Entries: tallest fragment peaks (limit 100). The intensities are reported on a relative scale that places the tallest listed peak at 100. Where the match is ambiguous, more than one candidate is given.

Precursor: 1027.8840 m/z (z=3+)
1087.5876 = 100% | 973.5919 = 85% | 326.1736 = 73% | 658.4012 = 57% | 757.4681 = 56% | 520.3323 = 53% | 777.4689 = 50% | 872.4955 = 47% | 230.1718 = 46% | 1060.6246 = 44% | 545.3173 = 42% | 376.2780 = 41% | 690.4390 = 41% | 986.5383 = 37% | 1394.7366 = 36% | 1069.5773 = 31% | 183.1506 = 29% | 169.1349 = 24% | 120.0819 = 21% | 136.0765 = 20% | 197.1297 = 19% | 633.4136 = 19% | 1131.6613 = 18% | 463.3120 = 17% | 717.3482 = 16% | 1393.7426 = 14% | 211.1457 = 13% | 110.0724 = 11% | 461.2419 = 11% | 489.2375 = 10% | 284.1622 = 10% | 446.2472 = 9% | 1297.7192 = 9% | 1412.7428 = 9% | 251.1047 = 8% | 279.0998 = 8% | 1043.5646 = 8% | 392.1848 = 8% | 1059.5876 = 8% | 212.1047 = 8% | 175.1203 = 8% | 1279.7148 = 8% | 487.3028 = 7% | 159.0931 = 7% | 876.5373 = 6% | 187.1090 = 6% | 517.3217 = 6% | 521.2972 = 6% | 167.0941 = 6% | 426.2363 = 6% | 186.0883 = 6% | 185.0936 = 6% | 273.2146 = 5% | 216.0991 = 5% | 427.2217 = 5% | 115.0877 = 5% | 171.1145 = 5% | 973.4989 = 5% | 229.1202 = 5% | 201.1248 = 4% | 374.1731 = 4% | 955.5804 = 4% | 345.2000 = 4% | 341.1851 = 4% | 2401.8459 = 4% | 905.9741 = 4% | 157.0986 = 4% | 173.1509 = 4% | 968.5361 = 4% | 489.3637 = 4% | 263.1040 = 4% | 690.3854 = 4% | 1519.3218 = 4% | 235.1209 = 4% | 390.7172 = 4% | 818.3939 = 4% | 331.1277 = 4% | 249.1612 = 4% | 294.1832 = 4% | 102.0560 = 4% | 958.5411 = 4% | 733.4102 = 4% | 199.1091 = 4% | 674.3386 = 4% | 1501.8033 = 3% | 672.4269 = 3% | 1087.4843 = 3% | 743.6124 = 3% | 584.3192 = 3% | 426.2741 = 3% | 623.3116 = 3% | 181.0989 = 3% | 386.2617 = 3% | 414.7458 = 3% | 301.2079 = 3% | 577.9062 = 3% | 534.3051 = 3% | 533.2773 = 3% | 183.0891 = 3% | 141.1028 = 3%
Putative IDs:
  (tmt)-DTVLVDNTPIDYLDFASPVSGLGSK(tmt)	0.99
Mods: a TMT 6/10/11-plex tag on the N-terminus and a TMT 6/10/11-plex tag on K25 | Molecular formula: C133[13C]8H223N29[15N]2O45 | Precursor mass error: -0.7 ppm | Bonds covered: 21 of 24 | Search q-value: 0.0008 | Organism: Cupriavidus necator | Residues the ladder does not order: P9-I10, Y12-L13, D14-F15
Peaks accounted for: imm F 120.0819, imm Y 136.0765, internal SP-CO 157.0986, internal PV-CO 169.1349, internal GL 171.1145, internal TP-H2O 181.0989, internal PI-CO 183.1506, internal SP 185.0936, internal VS 187.1090, internal PV 197.1297, internal TP 199.1091, internal TV 201.1248, internal PI 211.1457, internal NT 216.0991, internal ID 229.1202, intact tag 230.1718, internal DY-CO 251.1047, internal DF 263.1040, internal DY 279.0998, internal SPV 284.1622, internal PID 326.1736, internal DNT 331.1277, internal PVSG 341.1851, b1 345.2000, y1 376.2780, internal IDY 392.1848, internal NTPI 426.2363, internal TPID 427.2217, b2 446.2472, y2 463.3120, y8 2+ 487.3028, internal PIDY 489.2375, a3 517.3217, y3 520.3323, b3 545.3173, y4 633.4136, b4 658.4012, y5-H2O 672.4269, y5 690.4390, internal PIDYLD 717.3482, b5 757.4681, y6 777.4689, b6 872.4955, y7 876.5373, y8-H2O 955.5804, a7 958.5411, b7-H2O 968.5361, y8 973.5919, b7 986.5383, a8 1059.5876, y9 1060.6246, b8-H2O 1069.5773, b8 1087.5876, y10 1131.6613, b10-H2O 1279.7148, b10 1297.7192, y12 1393.7426, b11-H2O 1394.7366, b11 1412.7428

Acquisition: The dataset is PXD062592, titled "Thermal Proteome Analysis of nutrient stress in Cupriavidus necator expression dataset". Organism(s): Cupriavidus necator H16. Recorded for this sample: strain: H16; material: cells. Digestion was done with trypsin. Spectra were acquired on Q Exactive. Fragment m/z values are singly charged equivalents where a charge could be assigned, and as recorded otherwise.